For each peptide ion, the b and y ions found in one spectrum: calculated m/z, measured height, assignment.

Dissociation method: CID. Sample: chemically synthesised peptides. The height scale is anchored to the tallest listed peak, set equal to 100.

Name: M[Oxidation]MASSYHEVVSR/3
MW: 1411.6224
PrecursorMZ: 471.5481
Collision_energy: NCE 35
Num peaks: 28
175.119 2 y1
181.113 1 y3(2+)
262.151 6 y2
279.083 9 b2
295.169 1 y5(2+)
350.120 1 b3
361.219 4 y3
363.698 8 y6(2+)
412.657 7 b7(2+)
445.230 5 y7(2+)
460.288 47 y4
477.178 1 b8(2+)
488.746 5 y8(2+)
524.184 1 b5
526.712 4 b9(2+)
532.262 17 y9(2+)
567.781 100 y10(2+)
576.247 2 b10(2+)
589.330 11 y5
619.763 2 b11(2+)
633.301 9 y11(2+)
687.248 2 b6
726.389 2 y6
824.307 1 b7
953.349 1 b8
976.485 1 y8
1052.418 1 b9
1063.517 1 y9

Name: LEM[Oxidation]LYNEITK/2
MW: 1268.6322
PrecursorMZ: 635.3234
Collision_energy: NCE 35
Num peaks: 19
243.134 24 b2
248.160 14 y2
361.245 14 y3
384.200 1 y6(2+)
390.169 37 b3
490.287 15 y4
503.253 22 b4
514.260 92 y8(2+)
578.781 17 y9(2+)
604.330 68 y5
666.317 21 b5
767.393 100 y6
780.360 8 b6
880.477 71 y7
909.402 8 b7
1022.486 13 b8
1027.513 92 y8
1123.534 10 b9
1156.555 3 y9

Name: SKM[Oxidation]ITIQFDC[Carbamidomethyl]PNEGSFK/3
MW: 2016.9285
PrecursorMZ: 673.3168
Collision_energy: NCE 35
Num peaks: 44
191.110 1 y3(2+)
216.134 2 b2
284.142 1 y5(2+)
289.154 1 b5(2+)
294.181 4 y2
341.164 1 y6(2+)
345.696 2 b6(2+)
363.170 2 b3
381.213 4 y3
389.690 27 y7(2+)
409.726 15 b7(2+)
438.235 11 y4
469.705 41 y8(2+)
476.254 18 b4
483.260 13 b8(2+)
527.219 13 y9(2+)
540.773 19 b9(2+)
567.277 7 y5
577.301 13 b5
600.753 25 y10(2+)
620.789 43 b10(2+)
664.782 27 y11(2+)
669.315 1 b11(2+)
681.320 4 y6
690.385 35 b6
721.324 17 y12(2+)
726.336 4 b12(2+)
778.373 100 y7
790.858 8 b13(2+)
818.444 27 b7
819.369 15 b14(2+)
862.885 8 b15(2+)
901.908 9 y15(2+)
936.419 8 b16(2+)
938.404 34 y8
965.512 10 b8
965.956 10 y16(2+)
1053.431 25 y9
1080.539 13 b9
1200.499 22 y10
1240.570 8 b10
1328.558 2 y11
1451.666 1 b12
1542.689 1 y13

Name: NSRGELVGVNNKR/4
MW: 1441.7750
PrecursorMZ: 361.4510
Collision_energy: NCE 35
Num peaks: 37
139.757 1 y3(3+)
152.111 1 y2(2+)
175.119 1 y1
179.595 1 b3(2+)
202.082 1 b2
208.106 1 b4(2+)
209.132 1 y3(2+)
210.794 1 y5(3+)
229.801 1 y6(3+)
262.824 17 y7(3+)
266.154 1 y4(2+)
272.627 2 b5(2+)
300.519 10 y8(3+)
303.214 1 y2
315.688 8 y5(2+)
329.169 4 b6(2+)
343.533 1 y9(3+)
344.198 100 y6(2+)
378.704 3 b7(2+)
393.733 59 y7(2+)
407.214 1 b8(2+)
414.574 14 y11(3+)
417.257 1 y3
423.562 1 b12(3+)
443.585 38 y12(3+)
450.275 15 y8(2+)
514.796 1 y9(2+)
531.300 1 y4
543.307 1 y10(2+)
544.247 3 b5
621.357 1 y11(2+)
630.368 1 y5
657.331 3 b6
687.390 1 y6
756.400 1 b7
813.421 1 b8
912.490 1 b9

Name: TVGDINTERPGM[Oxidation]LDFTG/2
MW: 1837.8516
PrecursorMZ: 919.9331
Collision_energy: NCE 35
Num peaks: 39
258.145 1 b3
324.155 2 y3
373.172 4 b4
439.182 1 y4
486.256 6 b5
505.242 1 y9(2+)
542.275 1 b10(2+)
552.266 3 y5
600.299 5 b6
620.287 1 y11(2+)
644.304 2 b12(2+)
677.309 4 y12(2+)
699.302 2 y6
700.846 5 b13(2+)
701.346 5 b7
733.851 2 y13(2+)
756.323 1 y7
758.359 16 b14(2+)
791.364 4 y14(2+)
819.875 28 y15(2+)
830.389 8 b8
831.893 52 b15(2+)
853.376 88 y8
869.409 3 y16(2+)
882.417 28 b16(2+)
986.490 100 b9
1009.477 45 y9
1083.543 1 b10
1138.520 19 y10
1140.564 4 b11
1239.567 24 y11
1287.600 13 b12
1353.610 32 y12
1400.684 9 b13
1466.694 8 y13
1515.711 9 b14
1581.721 2 y14
1638.743 8 y15
1662.779 1 b15

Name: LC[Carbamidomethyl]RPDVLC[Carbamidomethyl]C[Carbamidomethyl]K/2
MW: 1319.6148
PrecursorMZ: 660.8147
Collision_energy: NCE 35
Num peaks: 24
274.122 4 b2
307.143 27 y2
340.167 1 y5(2+)
371.189 3 b6(2+)
427.731 5 b7(2+)
430.223 22 b3
446.207 1 y7(2+)
467.174 39 y3
507.747 7 b8(2+)
524.257 5 y8(2+)
527.276 1 b4
580.258 27 y4
587.762 6 b9(2+)
604.273 10 y9(2+)
642.303 100 b5
679.327 64 y5
741.371 38 b6
794.354 2 y6
854.455 67 b7
891.406 40 y7
1014.486 45 b8
1047.507 6 y8
1174.517 18 b9
1207.538 1 y9

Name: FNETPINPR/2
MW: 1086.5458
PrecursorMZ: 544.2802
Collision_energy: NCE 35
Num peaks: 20
175.119 2 y1
250.153 1 y4(2+)
262.119 28 b2
272.172 18 y2
298.679 2 y5(2+)
349.203 1 y6(2+)
386.215 10 y3
391.161 16 b3
413.725 1 y7(2+)
470.746 2 y8(2+)
492.209 38 b4
499.299 2 y4
589.262 1 b5
596.352 100 y5
697.399 34 y6
702.346 4 b6
816.389 9 b7
826.442 31 y7
913.441 1 b8
940.485 1 y8

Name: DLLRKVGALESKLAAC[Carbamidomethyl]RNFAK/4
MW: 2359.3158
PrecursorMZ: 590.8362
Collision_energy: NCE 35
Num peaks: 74
183.113 4 y3(2+)
209.471 2 b5(3+)
212.459 2 y5(3+)
218.150 10 y2
229.118 18 b2
240.134 5 y4(2+)
242.494 6 b6(3+)
285.180 5 b8(3+)
289.482 6 y7(3+)
313.161 6 y8(3+)
318.185 3 y5(2+)
322.875 2 b9(3+)
342.202 4 b3
350.855 1 y9(3+)
363.237 22 b6(2+)
365.218 6 y3
365.889 2 b10(3+)
391.748 6 b7(2+)
393.554 6 y10(3+)
398.200 11 y6(2+)
422.564 18 y11(3+)
427.266 8 b8(2+)
433.719 7 y7(2+)
465.578 9 y12(3+)
475.293 18 b13(3+)
479.261 9 y4
498.303 23 b4
498.972 16 b14(3+)
503.273 25 y13(3+)
522.651 17 b15(3+)
525.779 63 y9(2+)
526.952 44 y14(3+)
545.959 30 y15(3+)
548.330 28 b10(2+)
575.994 38 b16(3+)
578.982 59 y16(3+)
621.680 11 y17(3+)
626.398 41 b5
628.028 14 b17(3+)
633.343 91 y11(2+)
635.362 14 y5
655.893 48 b12(2+)
666.042 8 b18(3+)
673.714 25 y18(3+)
697.864 100 y12(2+)
711.409 89 y19(3+)
712.435 38 b13(2+)
715.065 57 b19(3+)
725.467 33 b6
738.744 96 b20(3+)
749.104 17 y20(3+)
754.406 91 y13(2+)
782.488 13 b7
783.472 17 b15(2+)
789.925 16 y14(2+)
795.393 18 y6
818.435 90 y15(2+)
853.525 9 b8
863.488 2 b16(2+)
866.430 19 y7
937.467 17 y8
966.609 9 b9
998.560 2 b18(2+)
1010.068 2 y18(2+)
1050.551 8 y9
1066.610 2 y19(2+)
1095.652 9 b10
1107.612 1 b20(2+)
1178.646 3 y10
1182.684 3 b11
1265.678 1 y11
1310.779 1 b12
1394.721 1 y12
1423.863 1 b13